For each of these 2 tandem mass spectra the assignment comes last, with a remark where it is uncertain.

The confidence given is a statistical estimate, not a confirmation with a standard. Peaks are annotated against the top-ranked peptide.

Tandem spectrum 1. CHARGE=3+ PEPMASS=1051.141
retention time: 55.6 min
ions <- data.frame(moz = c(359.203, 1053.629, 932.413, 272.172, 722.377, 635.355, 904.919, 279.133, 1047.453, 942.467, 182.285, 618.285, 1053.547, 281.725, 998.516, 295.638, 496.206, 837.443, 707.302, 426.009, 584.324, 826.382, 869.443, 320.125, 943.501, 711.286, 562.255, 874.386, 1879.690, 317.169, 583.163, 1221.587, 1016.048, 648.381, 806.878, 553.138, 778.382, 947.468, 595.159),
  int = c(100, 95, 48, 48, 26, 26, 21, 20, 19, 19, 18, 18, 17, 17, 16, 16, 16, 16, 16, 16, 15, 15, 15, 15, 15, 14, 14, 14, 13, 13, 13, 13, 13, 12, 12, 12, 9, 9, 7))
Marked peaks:
272.172: y(2) +PR
359.203: y(3) +S
635.355: y(5) +YI
722.377: y(6) +S
869.443: y(7) +F
943.501: b(8)
First choice: RYPNAEIVWC(cam)QEEAM(ox)NM(ox)GAFSYISPR, 0.60

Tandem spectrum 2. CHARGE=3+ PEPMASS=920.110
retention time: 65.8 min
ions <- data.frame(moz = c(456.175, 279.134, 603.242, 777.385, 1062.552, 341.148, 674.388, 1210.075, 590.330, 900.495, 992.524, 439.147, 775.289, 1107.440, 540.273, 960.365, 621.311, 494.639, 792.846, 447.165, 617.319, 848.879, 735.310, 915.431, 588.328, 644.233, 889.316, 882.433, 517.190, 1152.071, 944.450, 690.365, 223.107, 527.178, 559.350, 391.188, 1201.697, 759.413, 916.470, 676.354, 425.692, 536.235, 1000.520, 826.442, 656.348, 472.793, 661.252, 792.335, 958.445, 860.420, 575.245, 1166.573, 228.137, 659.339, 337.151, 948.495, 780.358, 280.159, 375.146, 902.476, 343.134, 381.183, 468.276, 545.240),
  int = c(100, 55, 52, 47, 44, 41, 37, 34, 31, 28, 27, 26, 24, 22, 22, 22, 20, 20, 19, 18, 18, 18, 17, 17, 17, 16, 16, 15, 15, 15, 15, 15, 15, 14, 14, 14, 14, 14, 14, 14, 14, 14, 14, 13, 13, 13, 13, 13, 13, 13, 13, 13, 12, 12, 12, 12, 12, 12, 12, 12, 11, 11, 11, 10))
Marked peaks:
674.388: y(6)
1062.552: y(9) +PQY
588.328: y(10)(2+) +L
826.442: y(14)(2+)
992.524: y(18)(2+)
1152.071: y(21)(2+) +FGD
341.148: b(3) +NPE
456.175: b(4) +D
603.242: b(5) +F
775.289: b(7) +GD
889.316: b(9) +GG
960.365: b(10) +A
1107.440: b(11) +F
792.335: b(15)(2+)
848.879: b(16)(2+) +L
948.495: y(8)-17
439.147: b(4)-17
575.245: a(5)
590.330: PEIHL internal
First choice: NPEDFGDGGAFPEIHLPQYPLLM(ox)GK, 0.85

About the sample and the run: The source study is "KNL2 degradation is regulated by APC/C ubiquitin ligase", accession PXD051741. The sample derives from Arabidopsis thaliana. Digestion: trypsin. Spectra were acquired on maXis.